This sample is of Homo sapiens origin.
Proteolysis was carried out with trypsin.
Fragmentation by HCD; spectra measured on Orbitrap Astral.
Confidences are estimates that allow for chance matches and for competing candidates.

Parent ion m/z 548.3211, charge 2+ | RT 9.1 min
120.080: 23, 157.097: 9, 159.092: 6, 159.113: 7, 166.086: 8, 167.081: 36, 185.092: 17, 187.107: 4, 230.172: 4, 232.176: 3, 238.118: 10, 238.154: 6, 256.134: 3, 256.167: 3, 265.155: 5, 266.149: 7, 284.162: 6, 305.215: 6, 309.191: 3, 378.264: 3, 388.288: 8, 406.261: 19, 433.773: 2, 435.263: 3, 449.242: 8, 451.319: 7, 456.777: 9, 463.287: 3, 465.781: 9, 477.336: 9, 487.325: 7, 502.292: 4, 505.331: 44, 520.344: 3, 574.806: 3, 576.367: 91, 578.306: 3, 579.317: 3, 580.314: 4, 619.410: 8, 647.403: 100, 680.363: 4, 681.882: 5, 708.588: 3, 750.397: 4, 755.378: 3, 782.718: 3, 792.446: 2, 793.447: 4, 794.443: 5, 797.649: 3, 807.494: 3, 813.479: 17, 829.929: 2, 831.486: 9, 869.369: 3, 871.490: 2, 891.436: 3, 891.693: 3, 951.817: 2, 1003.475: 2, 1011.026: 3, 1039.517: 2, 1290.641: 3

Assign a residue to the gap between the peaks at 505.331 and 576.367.
A difference of 71.036 is observed; it matches alanine (A), residue mass 71.037.

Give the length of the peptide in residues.
8 residues.

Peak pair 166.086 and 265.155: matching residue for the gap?
The gap amounts to 99.069; the matching residue is valine (V) at residue mass 99.068.

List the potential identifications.
[+304.2071]-TVAAPSVF (prob. 98%)

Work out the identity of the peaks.
y1 +F at 166.086, y2 +V at 265.155, y4 +PS at 449.242, b1 +[+304.2071]-T at 406.261, b2 +V at 505.331, b3 +A at 576.367, b4 +A at 647.403, b6 +PS at 831.486, b2-H2O at 487.325, b6-H2O at 813.479, a1 at 378.264, a2 at 477.336, a4 at 619.410, internal PS-CO at 157.097, internal SV-CO at 159.113, internal PS-H2O at 167.081, internal PS at 185.092, internal SV at 187.107, internal PSV-H2O at 266.149, internal PSV at 284.162, imm F at 120.080, intact tag at 305.215

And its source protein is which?
Immunoglobulin kappa constant (IGKC, P01834), residues 2 to 9 (other genes whose proteins hold it: 1).

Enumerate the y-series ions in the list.
y1, y2 and y4.

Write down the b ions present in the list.
b1, b2, b3, b4 and b6.